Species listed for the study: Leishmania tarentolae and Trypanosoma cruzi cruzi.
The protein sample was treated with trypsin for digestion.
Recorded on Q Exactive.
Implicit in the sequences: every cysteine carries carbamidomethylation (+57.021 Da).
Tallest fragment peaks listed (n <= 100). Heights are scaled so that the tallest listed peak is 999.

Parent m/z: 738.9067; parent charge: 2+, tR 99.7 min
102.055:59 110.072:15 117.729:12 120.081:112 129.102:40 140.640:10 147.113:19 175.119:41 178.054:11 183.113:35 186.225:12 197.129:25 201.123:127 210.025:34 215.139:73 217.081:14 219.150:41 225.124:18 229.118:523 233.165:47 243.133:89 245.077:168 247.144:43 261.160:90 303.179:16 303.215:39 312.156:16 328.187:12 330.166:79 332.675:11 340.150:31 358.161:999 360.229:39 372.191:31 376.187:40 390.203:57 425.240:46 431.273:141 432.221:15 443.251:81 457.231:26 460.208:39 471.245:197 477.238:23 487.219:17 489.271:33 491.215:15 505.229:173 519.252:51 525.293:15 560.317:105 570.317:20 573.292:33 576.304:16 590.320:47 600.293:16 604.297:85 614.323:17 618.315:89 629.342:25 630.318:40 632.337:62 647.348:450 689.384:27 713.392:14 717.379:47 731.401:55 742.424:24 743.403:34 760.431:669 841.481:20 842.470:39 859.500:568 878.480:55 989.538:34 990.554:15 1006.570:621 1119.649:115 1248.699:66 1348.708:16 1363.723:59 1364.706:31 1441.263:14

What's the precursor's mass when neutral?
1475.799 Da, which is the difference m/z − 1.00728 multiplied by 2.

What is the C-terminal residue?
Residue: lysine (K).

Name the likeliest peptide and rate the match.
IDELFVLSEQRK
Est. probability: 99%

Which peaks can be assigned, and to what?
102.055 is immonium E, 120.081 is immonium F, 129.102 is y1-18, 147.113 is y1, 201.123 is a2, 215.139 is internal EL-28, 217.081 is internal SE, 219.150 is internal FV-28, 225.124 is internal EL-18, 229.118 is b2, 233.165 is internal LF-28, 243.133 is internal EL, 245.077 is internal DE, 247.144 is internal FV, 261.160 is internal LF, 303.215 is y2, 330.166 is a3, 340.150 is b3-18, 358.161 is b3, 360.229 is internal LFV, 372.191 is internal ELF-18, 390.203 is internal ELF, 431.273 is y3, 443.251 is a4, 471.245 is b4, 489.271 is internal ELFV, 505.229 is internal DELF, 560.317 is y4, 590.320 is a5, 618.315 is b5, 629.342 is y5-18, 630.318 is y5-17, 647.348 is y5, 689.384 is a6, 717.379 is b6, 742.424 is y6-18, 743.403 is y6-17, 760.431 is y6, 842.470 is y7-17, 859.500 is y7, 989.538 is y8-17, 1006.570 is y8, 1119.649 is y9, 1248.699 is y10, 1363.723 is y11